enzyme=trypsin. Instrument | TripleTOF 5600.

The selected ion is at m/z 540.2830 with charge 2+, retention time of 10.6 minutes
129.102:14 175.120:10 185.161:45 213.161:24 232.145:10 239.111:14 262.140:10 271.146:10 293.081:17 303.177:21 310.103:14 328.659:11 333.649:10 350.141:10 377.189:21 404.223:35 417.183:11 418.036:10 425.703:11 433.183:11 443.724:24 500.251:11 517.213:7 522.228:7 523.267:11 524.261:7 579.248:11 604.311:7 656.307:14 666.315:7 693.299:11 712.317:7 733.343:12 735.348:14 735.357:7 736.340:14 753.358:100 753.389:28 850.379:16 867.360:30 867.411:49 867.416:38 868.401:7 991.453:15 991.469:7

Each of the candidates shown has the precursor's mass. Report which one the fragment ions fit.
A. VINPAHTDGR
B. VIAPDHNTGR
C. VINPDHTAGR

Option C. Match counts for b and y ions: 7 for A, 3 for B and 10 for C.

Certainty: 0.99
Matched peaks: 175.120 is y1 | 303.177 is y3 | 404.223 is y4 | 271.146 is y5^2 | 656.307 is y6 | 328.659 is y6^2 | 753.358 is y7 | 377.189 is y7^2 | 867.411 is y8 | 213.161 is b2 | 523.267 is y5-18 | 524.261 is y5-17 | 262.140 is y5-18^2 | 735.357 is y7-18 | 736.340 is y7-17 | 850.379 is y8-17 | 239.111 is internal HT | 522.228 is internal PDHTA | 579.248 is internal PDHTAG